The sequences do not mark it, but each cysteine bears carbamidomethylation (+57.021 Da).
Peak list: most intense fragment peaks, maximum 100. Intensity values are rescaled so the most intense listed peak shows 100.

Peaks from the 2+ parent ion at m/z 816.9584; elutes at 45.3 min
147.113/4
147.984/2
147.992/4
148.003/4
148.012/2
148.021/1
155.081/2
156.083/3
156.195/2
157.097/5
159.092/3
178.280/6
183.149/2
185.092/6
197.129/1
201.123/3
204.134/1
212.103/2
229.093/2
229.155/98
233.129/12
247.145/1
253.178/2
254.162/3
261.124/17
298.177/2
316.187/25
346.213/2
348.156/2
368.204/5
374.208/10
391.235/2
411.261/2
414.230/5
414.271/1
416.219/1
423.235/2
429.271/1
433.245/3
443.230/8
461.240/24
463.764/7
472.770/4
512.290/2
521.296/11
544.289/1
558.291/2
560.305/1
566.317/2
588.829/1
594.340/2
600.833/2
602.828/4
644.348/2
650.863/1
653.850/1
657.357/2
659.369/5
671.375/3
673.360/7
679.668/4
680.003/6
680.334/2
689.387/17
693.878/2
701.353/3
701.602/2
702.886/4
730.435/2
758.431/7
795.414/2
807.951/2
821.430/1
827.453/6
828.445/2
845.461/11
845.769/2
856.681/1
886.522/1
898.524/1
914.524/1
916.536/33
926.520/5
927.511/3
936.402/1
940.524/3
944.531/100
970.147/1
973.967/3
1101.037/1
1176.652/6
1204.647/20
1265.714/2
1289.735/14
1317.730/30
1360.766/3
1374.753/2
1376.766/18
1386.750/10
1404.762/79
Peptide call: RPNPPPVSVPYLSPL
Reliability: very strong, 99%
PTMs: none
Calculated monoisotopic mass: 1631.9035 Da
Precursor error: -0.8 ppm
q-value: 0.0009
Protein match: DENN domain-containing protein 4C (DENND4C, Q5VZ89)
Location: 1677-1691
Specificity: one end was not made by the enzyme
Residues the ladder does not order: R1-P2, P14-L15
Fragment annotation: {"int. SP-CO": 157.097, "int. SP": 185.092, "int. PV": 197.129, "int. LS": 201.123, "int. PN": 212.103, "y2": 229.155, "int. PY-CO": 233.129, "b2": 254.162, "int. PY": 261.124, "y3-H2O": 298.177, "y3": 316.187, "b3": 368.204, "int. PYL": 374.208, "int. PPPV": 391.235, "y4-H2O": 411.261, "b8-H2O 2+": 414.230, "b8 2+": 423.235, "y4": 429.271, "int. PYLS": 461.240, "b9-H2O 2+": 463.764, "b9 2+": 472.770, "b10-H2O 2+": 512.290, "b10 2+": 521.296, "int. PYLSP": 558.291, "b11 2+": 602.828, "b12-NH3 2+": 650.863, "b6": 659.369, "y6-H2O": 671.375, "y6": 689.387, "b13-H2O 2+": 693.878, "b13 2+": 702.886, "a7": 730.435, "b7": 758.431, "p-H2O 2+": 807.951, "b8-H2O": 827.453, "b8": 845.461, "a9": 916.536, "b9-H2O": 926.520, "b9-NH3": 927.511, "b9": 944.531, "a11": 1176.652, "b11": 1204.647, "y12": 1265.714, "a12": 1289.735, "b12": 1317.730, "a13": 1376.766, "b13-H2O": 1386.750, "b13": 1404.762}

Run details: The study covers Homo sapiens and Mus musculus. PAC digest on HILIC beads (KingFisher) with trypsin; nanoLC on 25 cm Aurora C18 column, 70 min gradient; Orbitrap Fusion Lumos, DIA mode (45 windows). Conditions of this sample: genotype: JMJD5 catalytically dead mutant. enzyme=trypsin. Instrument: Orbitrap Fusion Lumos; fragmentation: HCD.